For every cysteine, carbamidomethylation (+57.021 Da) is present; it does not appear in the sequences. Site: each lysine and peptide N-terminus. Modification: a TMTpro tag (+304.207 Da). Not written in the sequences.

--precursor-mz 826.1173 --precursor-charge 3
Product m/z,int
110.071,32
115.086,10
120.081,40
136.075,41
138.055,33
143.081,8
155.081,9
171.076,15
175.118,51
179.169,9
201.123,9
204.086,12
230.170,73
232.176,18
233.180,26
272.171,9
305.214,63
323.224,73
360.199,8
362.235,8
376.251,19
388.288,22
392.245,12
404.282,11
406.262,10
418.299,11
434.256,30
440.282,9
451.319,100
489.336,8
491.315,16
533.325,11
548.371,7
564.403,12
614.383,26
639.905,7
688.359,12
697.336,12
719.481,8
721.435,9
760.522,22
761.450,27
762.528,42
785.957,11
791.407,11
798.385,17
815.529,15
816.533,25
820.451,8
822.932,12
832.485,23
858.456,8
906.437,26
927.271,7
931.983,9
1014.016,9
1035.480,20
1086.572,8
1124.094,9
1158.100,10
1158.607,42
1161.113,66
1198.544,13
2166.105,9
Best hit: unidentified
Precursor neutral mass: 2475.330 Da

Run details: The material is from Homo sapiens. Proteolysis: trypsin. Acquired on Orbitrap Exploris 480 with HCD.